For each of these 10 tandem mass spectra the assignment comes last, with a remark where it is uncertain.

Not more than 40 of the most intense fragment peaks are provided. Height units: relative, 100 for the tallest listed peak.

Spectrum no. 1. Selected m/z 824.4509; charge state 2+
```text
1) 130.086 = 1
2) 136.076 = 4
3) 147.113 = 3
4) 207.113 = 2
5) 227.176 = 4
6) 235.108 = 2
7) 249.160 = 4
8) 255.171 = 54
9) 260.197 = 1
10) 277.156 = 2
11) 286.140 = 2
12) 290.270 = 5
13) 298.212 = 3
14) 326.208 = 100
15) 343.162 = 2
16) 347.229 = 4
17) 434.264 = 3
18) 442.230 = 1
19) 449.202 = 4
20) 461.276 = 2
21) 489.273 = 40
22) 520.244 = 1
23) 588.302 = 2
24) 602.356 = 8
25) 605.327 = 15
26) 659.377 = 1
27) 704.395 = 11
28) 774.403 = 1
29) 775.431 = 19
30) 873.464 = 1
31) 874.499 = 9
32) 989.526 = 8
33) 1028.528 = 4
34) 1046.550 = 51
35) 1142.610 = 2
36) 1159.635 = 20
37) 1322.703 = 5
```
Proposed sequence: [+27.9949]-LLAYLGDVAVNGSSIK (90%)
Calculated mass: 1646.8879 Da; Protein match: Pyruvate carboxylase (SMACR_05967, A0A8S8ZUM7)
Peak identities:
- y1-NH3, 130.086
- Y immonium, 136.076
- y1, 147.113
- int. AY-CO, 207.113
- a2, 227.176
- int. AY, 235.108
- int. YL-CO, 249.160
- b2, 255.171
- y2, 260.197
- int. YL, 277.156
- int. LGD, 286.140
- a3, 298.212
- b3, 326.208
- int. GDVA, 343.162
- y3, 347.229
- y4, 434.264
- int. YLGD, 449.202
- a4, 461.276
- b4, 489.273
- y6-NH3, 588.302
- b5, 602.356
- y6, 605.327
- b6, 659.377
- y7, 704.395
- b7, 774.403
- y8, 775.431
- y9, 874.499
- y10, 989.526
- y11, 1046.550
- y12-NH3, 1142.610
- y12, 1159.635
- y13, 1322.703

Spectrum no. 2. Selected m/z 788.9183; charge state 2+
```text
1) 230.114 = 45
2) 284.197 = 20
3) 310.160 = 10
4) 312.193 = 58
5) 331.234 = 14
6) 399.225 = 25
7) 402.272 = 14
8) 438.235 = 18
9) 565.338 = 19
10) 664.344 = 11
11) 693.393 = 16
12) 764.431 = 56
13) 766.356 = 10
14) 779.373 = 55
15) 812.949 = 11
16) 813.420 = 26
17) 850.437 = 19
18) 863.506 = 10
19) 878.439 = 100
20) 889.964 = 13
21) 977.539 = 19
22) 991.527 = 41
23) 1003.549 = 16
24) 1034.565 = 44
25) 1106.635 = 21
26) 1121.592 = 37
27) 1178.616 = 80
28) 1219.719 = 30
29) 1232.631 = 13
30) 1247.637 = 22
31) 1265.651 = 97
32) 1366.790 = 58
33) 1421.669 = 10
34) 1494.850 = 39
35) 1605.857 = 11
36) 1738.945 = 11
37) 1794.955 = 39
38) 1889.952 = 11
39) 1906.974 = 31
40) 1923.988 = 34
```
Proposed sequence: [+27.9949]-VALSGSGNVAQYAALK (85%) or anything else (15%)
Calculated mass: 1575.8257 Da; Protein match: Glutamate dehydrogenase (SMACR_07546, A0A8S9A0U9)
Peak identities:
- a3, 284.197
- b3, 312.193
- y3, 331.234
- b4, 399.225
- y4, 402.272
- b5-H2O, 438.235
- y5, 565.338
- y6, 693.393
- y7, 764.431
- y8, 863.506
- y9, 977.539
- y10, 1034.565
- y11, 1121.592
- y12, 1178.616
- y13-H2O, 1247.637
- y13, 1265.651

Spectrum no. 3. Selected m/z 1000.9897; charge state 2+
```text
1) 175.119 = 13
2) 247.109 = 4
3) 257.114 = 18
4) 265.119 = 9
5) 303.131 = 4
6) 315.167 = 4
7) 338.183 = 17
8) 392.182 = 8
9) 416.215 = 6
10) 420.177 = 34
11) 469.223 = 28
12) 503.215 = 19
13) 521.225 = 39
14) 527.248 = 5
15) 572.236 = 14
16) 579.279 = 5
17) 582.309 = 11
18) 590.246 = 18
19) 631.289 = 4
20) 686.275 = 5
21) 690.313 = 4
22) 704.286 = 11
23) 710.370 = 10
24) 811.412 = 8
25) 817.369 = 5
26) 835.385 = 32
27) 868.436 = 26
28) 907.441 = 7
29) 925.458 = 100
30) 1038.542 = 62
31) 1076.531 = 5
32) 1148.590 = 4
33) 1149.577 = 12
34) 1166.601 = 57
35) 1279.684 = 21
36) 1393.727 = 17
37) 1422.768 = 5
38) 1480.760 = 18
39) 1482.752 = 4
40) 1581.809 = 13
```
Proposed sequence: [+27.9949]-EVYTSNLQLGGTQIMYR (90%)
Calculated mass: 1999.9673 Da; Protein match: Biotin carboxylase (SMACR_09567, A0A8S8ZG96)
Peak identities:
- y1, 175.119
- int. YT-H2O, 247.109
- b2, 257.114
- int. YT, 265.119
- int. TSN, 303.131
- int. SNL, 315.167
- y2, 338.183
- a3, 392.182
- int. TSNL, 416.215
- b3, 420.177
- y3, 469.223
- b4-H2O, 503.215
- b4, 521.225
- y4, 582.309
- b5-H2O, 590.246
- b6-H2O, 704.286
- y5, 710.370
- y6, 811.412
- b7-H2O, 817.369
- b7, 835.385
- y7, 868.436
- y8-H2O, 907.441
- y8, 925.458
- y9, 1038.542
- b9, 1076.531
- y10-H2O, 1148.590
- y10-NH3, 1149.577
- y10, 1166.601
- y11, 1279.684
- y12, 1393.727
- y13, 1480.760
- y14, 1581.809

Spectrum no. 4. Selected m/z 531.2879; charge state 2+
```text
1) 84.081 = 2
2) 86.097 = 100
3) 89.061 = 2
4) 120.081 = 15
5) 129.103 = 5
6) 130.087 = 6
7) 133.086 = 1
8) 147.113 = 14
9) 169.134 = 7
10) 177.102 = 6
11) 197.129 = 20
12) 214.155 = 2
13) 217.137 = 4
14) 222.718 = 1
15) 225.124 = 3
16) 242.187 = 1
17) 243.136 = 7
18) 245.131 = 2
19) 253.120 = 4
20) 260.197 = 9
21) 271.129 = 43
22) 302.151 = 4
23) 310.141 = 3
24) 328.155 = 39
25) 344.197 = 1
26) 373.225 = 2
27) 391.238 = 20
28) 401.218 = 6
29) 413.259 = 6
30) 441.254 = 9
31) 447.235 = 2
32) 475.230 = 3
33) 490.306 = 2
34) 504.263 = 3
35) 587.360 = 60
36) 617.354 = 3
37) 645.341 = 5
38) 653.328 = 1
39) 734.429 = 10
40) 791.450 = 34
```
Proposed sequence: [+27.9949]-EIGFPVMIK (85%) or anything else (15%)
Calculated mass: 1060.5627 Da; Protein match: Biotin carboxylase (SMACR_09567, A0A8S8ZG96)
Peak identities:
- K-NH3 immonium, 84.081
- L/I immonium, 86.097
- F immonium, 120.081
- y1-H2O, 129.103
- y1-NH3, 130.087
- y1, 147.113
- int. PV-CO, 169.134
- int. PV, 197.129
- y2-H2O, 242.187
- a2, 243.136
- int. FP, 245.131
- b2-H2O, 253.120
- y2, 260.197
- b2, 271.129
- int. GFP, 302.151
- b3-H2O, 310.141
- int. FPV, 344.197
- y3-H2O, 373.225
- y3, 391.238
- int. GFPV, 401.218
- int. PVMI, 441.254
- y4, 490.306
- y5, 587.360
- b6-H2O, 653.328
- y6, 734.429
- y7, 791.450

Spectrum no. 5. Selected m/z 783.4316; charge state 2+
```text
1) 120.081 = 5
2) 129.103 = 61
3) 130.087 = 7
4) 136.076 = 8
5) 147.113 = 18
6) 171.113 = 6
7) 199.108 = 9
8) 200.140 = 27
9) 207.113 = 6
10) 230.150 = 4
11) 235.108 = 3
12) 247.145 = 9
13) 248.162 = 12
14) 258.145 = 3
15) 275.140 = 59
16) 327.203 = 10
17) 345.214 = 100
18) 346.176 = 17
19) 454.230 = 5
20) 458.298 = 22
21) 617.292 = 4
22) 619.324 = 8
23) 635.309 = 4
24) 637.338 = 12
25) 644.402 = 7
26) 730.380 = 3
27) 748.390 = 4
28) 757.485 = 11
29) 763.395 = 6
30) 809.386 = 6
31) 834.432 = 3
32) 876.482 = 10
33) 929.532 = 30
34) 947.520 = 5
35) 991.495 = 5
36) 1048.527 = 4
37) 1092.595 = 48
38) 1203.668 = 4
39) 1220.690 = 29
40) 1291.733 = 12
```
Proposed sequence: [+27.9949]-FVAKYGDLSVLPTK (90%)
Calculated mass: 1564.8501 Da; Protein match: Pyruvate carboxylase (SMACR_05967, A0A8S8ZUM7)
Peak identities:
- F immonium, 120.081
- y1-H2O, 129.103
- y1-NH3, 130.087
- Y immonium, 136.076
- y1, 147.113
- int. VA, 171.113
- int. PT, 199.108
- int. AK, 200.140
- y2-H2O, 230.150
- a2, 247.145
- y2, 248.162
- b2, 275.140
- y3-H2O, 327.203
- y3, 345.214
- b3, 346.176
- y4, 458.298
- b5-H2O, 619.324
- b5, 637.338
- y6, 644.402
- y7, 757.485
- b7, 809.386
- y9, 929.532
- b9-H2O, 991.495
- y10, 1092.595
- y11-NH3, 1203.668
- y11, 1220.690
- y12, 1291.733

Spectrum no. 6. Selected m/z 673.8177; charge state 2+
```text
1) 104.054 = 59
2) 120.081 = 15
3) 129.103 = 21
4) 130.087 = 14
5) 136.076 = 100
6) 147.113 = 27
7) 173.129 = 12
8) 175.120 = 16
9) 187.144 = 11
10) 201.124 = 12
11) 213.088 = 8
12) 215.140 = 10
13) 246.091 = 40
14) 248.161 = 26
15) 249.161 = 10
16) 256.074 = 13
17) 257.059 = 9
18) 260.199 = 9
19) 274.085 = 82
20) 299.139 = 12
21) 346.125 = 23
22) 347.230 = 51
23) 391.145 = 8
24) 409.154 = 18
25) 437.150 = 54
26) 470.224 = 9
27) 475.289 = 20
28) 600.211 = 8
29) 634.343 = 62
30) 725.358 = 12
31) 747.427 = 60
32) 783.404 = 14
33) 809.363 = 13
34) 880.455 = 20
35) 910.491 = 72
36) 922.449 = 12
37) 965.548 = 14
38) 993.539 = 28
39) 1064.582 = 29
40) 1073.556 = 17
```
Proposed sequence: [+27.9949]-NMYYITGESIK (85%) or anything else (15%)
Calculated mass: 1345.6224 Da; Protein match: Histidine kinase/HSP90-like ATPase domain-containing protein (SMACR_04445, A0A8S8ZWW4)
Peak identities:
- M immonium, 104.054
- y1-H2O, 129.103
- y1-NH3, 130.087
- Y immonium, 136.076
- y1, 147.113
- int. SI-CO, 173.129
- int. IT-CO, 187.144
- int. SI, 201.124
- int. IT, 215.140
- a2, 246.091
- b2-H2O, 256.074
- b2-NH3, 257.059
- y2, 260.199
- b2, 274.085
- y3, 347.230
- a3, 409.154
- b3, 437.150
- b4, 600.211
- y6, 634.343
- y7, 747.427
- y8, 910.491
- y9, 1073.556

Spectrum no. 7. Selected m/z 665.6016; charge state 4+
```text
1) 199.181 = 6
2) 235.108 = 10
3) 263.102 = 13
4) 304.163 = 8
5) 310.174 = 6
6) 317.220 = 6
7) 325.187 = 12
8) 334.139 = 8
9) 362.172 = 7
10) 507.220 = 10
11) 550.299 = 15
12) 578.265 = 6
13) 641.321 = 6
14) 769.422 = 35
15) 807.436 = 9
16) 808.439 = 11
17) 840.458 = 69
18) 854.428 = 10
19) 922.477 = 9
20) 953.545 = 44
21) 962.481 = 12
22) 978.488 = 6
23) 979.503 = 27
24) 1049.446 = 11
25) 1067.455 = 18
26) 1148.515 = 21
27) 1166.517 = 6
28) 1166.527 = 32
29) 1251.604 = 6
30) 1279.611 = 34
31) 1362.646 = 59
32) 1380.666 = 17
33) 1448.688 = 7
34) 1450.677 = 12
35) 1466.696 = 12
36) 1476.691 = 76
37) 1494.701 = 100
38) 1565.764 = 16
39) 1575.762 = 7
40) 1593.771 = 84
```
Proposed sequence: DFVASHDGHTVITNVLIANN[-17.0265]GIAAVK (20%) or DFVASHDGHTVITNVLIAN[-17.0265]NGIAAVK (20%) or anything else (60%)
The peaks do not settle the modification site.
Peak identities under the best match:
- a2, 235.108
- b2, 263.102
- y3, 317.220
- b3, 362.172
- y8, 769.422
- y9, 840.458
- y10, 953.545
- b10-H2O, 1049.446
- b10, 1067.455
- b11-H2O, 1148.515
- b11, 1166.527
- b12, 1279.611
- b13-H2O, 1362.646
- b13, 1380.666
- b14-H2O, 1476.691
- b14, 1494.701
- b15-H2O, 1575.762
- b15, 1593.771

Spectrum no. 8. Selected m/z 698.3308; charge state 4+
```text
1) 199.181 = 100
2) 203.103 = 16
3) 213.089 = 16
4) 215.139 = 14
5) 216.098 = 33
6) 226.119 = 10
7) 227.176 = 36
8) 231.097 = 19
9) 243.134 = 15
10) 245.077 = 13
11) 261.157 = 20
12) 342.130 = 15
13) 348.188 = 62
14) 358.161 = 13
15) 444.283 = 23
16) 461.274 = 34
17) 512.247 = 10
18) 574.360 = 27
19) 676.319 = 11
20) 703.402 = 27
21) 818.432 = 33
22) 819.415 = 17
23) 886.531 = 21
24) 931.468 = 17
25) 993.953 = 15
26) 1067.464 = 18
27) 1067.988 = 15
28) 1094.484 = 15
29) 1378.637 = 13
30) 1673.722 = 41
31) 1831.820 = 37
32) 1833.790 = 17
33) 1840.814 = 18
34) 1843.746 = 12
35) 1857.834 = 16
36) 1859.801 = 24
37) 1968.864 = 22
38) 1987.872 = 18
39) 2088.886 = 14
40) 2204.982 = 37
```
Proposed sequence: LLETEAFEDNTITTGWLDELISNK with a calcium ion in place of two protons (+37.947 Da) (unlocalised) (90%)
Protein match: Biotin carboxylase (SMACR_09567, A0A8S8ZG96)
Peak identities:
- a2, 199.181
- int. TT, 203.103
- int. ET-H2O, 213.089
- int. TI, 215.139
- int. NT, 216.098
- b2, 227.176
- int. ET, 231.097
- int. LE, 243.134
- int. DE, 245.077
- y2, 261.157
- y3, 348.188
- int. LDE, 358.161
- y4, 461.274
- y5, 574.360
- y6, 703.402
- y7, 818.432
- y17++, 993.953
- y19-NH3++, 1094.484
- b15, 1673.722
- a16, 1831.820
- y16-NH3, 1840.814
- y16, 1857.834
- b16, 1859.801
- y17-H2O, 1968.864
- y19, 2204.982

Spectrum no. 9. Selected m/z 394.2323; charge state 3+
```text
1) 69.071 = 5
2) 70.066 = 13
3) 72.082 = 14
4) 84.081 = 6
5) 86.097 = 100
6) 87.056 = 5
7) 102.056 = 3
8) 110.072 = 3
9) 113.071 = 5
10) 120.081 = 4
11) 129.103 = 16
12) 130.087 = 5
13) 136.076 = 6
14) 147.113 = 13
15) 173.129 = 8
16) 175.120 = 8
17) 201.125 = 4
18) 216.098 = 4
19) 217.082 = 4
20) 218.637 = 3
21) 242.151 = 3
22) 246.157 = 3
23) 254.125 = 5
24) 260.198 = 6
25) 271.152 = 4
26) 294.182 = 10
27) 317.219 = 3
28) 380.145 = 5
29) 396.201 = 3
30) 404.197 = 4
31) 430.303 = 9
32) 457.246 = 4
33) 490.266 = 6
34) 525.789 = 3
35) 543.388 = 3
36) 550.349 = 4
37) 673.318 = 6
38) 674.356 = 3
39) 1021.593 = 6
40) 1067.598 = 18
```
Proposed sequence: no confident match

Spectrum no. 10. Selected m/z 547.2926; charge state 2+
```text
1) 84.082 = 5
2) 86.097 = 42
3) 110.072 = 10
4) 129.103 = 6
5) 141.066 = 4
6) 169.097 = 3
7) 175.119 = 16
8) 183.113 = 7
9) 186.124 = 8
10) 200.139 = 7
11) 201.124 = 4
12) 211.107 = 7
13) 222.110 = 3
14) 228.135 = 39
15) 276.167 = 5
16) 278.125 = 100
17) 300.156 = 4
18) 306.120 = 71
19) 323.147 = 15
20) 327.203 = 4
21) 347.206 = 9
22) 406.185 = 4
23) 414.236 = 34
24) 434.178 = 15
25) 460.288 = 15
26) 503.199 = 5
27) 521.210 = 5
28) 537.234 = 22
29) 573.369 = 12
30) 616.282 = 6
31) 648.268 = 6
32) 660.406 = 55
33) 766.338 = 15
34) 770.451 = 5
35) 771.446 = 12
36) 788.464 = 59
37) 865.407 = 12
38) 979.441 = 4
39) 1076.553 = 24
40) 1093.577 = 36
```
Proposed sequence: D[-18.0106]AHQSLLATR (85%) or anything else (15%)
Calculated mass: 1092.5676 Da; Protein match: Pyruvate carboxylase (SMACR_05967, A0A8S8ZUM7)
Peak identities:
- L/I immonium, 86.097
- H immonium, 110.072
- a2, 141.066
- y1, 175.119
- int. SL-H2O, 183.113
- int. SL, 201.124
- y2, 276.167
- a3, 278.125
- b3, 306.120
- y3, 347.206
- a4, 406.185
- b4, 434.178
- y4, 460.288
- b5-H2O, 503.199
- b5, 521.210
- y5, 573.369
- b6-H2O, 616.282
- y6, 660.406
- y7-H2O, 770.451
- y7, 788.464
- precursor, 1093.577

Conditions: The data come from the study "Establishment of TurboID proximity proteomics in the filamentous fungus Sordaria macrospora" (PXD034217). The sample is from Sordaria macrospora. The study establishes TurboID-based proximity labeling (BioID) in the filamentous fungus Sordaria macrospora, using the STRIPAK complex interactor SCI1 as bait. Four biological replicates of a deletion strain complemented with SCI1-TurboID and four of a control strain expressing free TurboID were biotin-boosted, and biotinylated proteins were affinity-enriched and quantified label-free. Experimental condition: material: mycelium; medium: Sordaria Westergaard's medium with 50 nM biotin and 40 mg/L arginine; time: 4 days growth; treatment: biotin boost 10 µM, 30 min; extract: biotin affinity purification (Strep-Tactin). Digestion enzyme: trypsin. Analysis was carried out on Q Exactive HF. The software merged each recognised isotope cluster into one peak at charge 1.